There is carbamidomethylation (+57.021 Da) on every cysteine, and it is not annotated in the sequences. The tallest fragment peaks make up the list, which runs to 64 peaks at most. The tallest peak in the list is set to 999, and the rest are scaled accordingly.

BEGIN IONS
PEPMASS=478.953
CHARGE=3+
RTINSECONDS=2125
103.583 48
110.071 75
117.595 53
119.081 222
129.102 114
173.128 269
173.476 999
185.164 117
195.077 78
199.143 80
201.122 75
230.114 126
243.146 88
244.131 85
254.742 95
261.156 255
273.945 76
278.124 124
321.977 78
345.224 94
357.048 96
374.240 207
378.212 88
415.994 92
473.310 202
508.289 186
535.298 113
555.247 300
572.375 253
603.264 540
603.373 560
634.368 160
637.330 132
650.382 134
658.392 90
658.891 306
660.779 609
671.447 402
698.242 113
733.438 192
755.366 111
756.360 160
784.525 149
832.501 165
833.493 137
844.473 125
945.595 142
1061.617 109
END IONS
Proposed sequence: TQGINHLVVVINK (0.99)
PTMs: none
Chemical formula: C64H111N19O18
Bonds covered: 7 of 12
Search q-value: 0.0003
Source protein: Eukaryotic peptide chain release factor GTP-binding subunit (sup35, B6JYN0)
Position in protein: 374-386
Organism: Schizosaccharomyces japonicus
Measured neutral mass: 1433.837 Da
Order taken from the database: T1-Q2, G3-H6, N12-K13
Annotated peaks:
603.37,y11^2+
671.45,y6
658.89,y12-17^2+
261.16,y2
572.38,y5
374.24,y3
473.31,y4
784.53,y7
230.11,b2
129.10,y1-18
1061.62,b10
243.15,y2-18
244.13,y2-17
110.07,immonium H

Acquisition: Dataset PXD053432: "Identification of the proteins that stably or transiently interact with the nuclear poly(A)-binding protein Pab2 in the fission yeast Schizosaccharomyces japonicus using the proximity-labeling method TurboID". Source organism: Schizosaccharomyces japonicus. The sample: material: vegetative cells; genotype: Pab2-TurboID fusion; treatment: bait: Pab2-TurboID proximity labeling; extract: streptavidin enrichment of biotinylated proteins. The peptides come from proteins digested with trypsin. The spectra come from Orbitrap Fusion, and fragmentation was by HCD.